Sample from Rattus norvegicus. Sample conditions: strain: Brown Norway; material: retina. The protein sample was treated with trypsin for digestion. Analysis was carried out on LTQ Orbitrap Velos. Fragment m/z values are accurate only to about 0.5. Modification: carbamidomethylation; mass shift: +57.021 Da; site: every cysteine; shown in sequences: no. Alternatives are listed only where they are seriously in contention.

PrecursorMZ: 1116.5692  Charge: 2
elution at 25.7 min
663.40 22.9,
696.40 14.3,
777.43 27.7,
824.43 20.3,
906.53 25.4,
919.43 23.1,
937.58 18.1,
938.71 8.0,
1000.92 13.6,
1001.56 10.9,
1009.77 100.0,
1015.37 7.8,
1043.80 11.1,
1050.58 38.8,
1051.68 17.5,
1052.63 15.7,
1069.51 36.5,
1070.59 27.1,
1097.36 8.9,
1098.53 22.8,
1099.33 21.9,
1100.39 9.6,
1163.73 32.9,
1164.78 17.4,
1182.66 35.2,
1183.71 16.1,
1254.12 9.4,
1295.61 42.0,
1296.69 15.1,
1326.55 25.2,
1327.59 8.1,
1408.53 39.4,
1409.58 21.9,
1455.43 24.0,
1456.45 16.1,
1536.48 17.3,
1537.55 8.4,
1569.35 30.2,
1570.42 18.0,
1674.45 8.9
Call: VDSQEHKIILYENPNFTGK (prob. 99%)
Calculated monoisotopic mass: 2231.1222 Da | Mass error: +0.7 ppm | Matched intensity: 73% | Backbone bonds with an ion: 11 of 18 | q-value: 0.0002 | Protein match: Beta-crystallin B2 (Crybb2, P62697) | Location: 102-120 | Measured neutral mass: 2231.124 Da | Residues whose order the peaks leave open: V1-D2, S3-H6, P14-T17
Explained peaks:
y6	663.40
b6	696.40
y7	777.43
b7	824.43
y8	906.53
b8-H2O	919.43
b8	937.58
b8 iso1	938.71
y17(2+)	1009.77
b17(2+)	1015.37
b18(2+)	1043.80
b9	1050.58
b9 iso1	1051.68
y9	1069.51
y9 iso1	1070.59
b10	1163.73
b10 iso1	1164.78
y10	1182.66
y10 iso1	1183.71
y11	1295.61
y11 iso1	1296.69
b11	1326.55
b11 iso1	1327.59
y12	1408.53
y12 iso1	1409.58